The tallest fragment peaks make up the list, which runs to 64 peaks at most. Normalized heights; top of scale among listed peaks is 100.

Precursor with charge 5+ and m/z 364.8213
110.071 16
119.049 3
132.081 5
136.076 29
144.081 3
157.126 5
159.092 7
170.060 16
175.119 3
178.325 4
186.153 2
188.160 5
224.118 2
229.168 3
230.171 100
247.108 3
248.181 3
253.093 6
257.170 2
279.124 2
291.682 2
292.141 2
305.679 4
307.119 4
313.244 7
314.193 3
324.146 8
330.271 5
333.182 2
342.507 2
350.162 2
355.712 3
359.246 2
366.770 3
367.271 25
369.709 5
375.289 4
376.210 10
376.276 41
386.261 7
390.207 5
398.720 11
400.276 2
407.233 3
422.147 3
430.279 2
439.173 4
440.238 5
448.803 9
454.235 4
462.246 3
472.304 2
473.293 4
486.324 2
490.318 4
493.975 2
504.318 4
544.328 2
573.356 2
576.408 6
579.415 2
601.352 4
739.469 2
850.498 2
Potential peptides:
1) WHDK(+229.16)QYK(+229.16)K(+229.16) | 0.99
PTMs: a TMT 6/10/11-plex tag on K4, a TMT 6/10/11-plex tag on K7 and a TMT 6/10/11-plex tag on K8
Formula: C77[13C]12H137N18[15N]3O19
Monoisotopic mass: 1819.0713 Da
Precursor mass error: -0.7 ppm
Share of listed intensity explained: 60%
Cleavages seen: 6 of 7
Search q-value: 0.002
Source protein: Small ribosomal subunit protein uS12 (RPS23, P62266)
Residues: 22-29
Taxon: Homo sapiens
Neutral mass: 1819.070 Da
Order taken from the database: W1-H2
Peaks accounted for: 110.071 [imm(H)]; 136.076 [imm(Y)]; 159.092 [imm(W)]; 230.171 [tag ion]; 324.146 [b2]; 367.271 [y2++]; 376.276 [y1]; 390.207 [b4-NH3++]; 398.720 [b4++]; 439.173 [b3]; 448.803 [y3++]; 454.235 [b5-NH3++]; 504.318 [y4-NH3++]; 601.352 [internal-DK(+229.16)Q]

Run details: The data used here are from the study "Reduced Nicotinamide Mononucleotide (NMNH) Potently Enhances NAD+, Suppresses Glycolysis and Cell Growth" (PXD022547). Sampled organism(s): Homo sapiens. Conditions of this sample: material: cultured cells. Cleavage enzyme: trypsin. Mass spectrometer: Orbitrap Fusion Lumos. Fragmentation method: HCD.